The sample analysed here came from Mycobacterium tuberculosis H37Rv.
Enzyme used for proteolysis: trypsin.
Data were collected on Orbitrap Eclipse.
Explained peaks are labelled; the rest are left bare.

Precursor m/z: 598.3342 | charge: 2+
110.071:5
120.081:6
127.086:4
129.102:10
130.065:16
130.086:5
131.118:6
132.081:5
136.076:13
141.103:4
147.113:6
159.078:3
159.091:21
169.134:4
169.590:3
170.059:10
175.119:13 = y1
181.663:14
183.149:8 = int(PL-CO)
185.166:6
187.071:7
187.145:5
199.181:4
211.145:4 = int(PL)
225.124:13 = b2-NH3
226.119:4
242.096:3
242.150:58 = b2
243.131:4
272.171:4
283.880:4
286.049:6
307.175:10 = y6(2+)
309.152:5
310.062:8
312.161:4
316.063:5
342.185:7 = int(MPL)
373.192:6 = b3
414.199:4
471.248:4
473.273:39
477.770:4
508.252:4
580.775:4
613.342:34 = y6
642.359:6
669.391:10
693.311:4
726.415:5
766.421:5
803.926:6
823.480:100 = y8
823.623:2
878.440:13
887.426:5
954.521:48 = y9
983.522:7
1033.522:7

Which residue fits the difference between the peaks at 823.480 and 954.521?
Peak-to-peak difference 131.041; matches methionine (M), residue mass 131.040.

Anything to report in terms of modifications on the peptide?
The answer is no.

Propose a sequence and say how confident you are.
IQMPLPAAQAR (almost certain)

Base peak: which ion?
The peak at m/z 823.480 is the ion y8, which here means the last 8 residues (PLPAAQAR), charge 1+.

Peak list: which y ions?
y1, y6, y8 and y9.